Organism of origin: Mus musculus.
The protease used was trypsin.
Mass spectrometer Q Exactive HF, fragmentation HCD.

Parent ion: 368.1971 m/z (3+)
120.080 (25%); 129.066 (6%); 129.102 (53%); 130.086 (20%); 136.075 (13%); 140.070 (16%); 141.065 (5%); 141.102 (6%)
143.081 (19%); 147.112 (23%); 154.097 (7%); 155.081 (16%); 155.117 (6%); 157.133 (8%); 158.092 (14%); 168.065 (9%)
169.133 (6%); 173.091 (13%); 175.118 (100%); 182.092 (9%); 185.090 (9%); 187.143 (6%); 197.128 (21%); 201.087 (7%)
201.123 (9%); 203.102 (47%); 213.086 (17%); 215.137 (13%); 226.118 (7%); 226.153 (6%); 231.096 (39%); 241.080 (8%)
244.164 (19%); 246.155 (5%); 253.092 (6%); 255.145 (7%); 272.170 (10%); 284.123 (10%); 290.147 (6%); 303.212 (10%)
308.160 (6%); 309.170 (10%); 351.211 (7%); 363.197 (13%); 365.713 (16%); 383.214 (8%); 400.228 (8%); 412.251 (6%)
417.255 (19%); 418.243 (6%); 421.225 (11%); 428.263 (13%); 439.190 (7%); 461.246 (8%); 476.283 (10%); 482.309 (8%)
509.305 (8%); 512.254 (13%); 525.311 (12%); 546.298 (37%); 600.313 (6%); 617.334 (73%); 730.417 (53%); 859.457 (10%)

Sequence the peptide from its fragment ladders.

The neutral mass is 1101.569 Da for the 3+ precursor at m/z 368.1971.

Take water plus a proton (19.018) as the start and read the y series from the C-terminus:
y1 175.118: +156.100 = R
y2 303.212: +128.094 = K
y3 417.255: +114.043 = N
y4 546.298: +129.043 = E
y5 617.334: +71.036 = A
y6 730.417: +113.083 = L/I
y7 859.457: +129.040 = E
Step from the final y ion to the whole peptide (MH+): 243.12 = a gap that could be D + K, or G + W, or R + S

Putting the steps together: <gap 243.12>ELAENKR. This is not a full sequence. L is written for L/I.

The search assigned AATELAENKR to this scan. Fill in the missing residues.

Gap 243.12 -> AAT (243.122)
The peptide's calculated mass is 1101.578 Da.

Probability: 0.99
Peak labels: 175.118 is y1 | 303.212 is y2 | 417.255 is y3 | 546.298 is y4 | 617.334 is y5 | 309.170 is y5^2+ | 730.417 is y6 | 365.713 is y6^2+ | 859.457 is y7 | 143.081 is b2 | 158.092 is y1-17 | 400.228 is y3-17 | 600.313 is y5-17 | 421.225 is y7-18^2+ | 226.118 is b3-18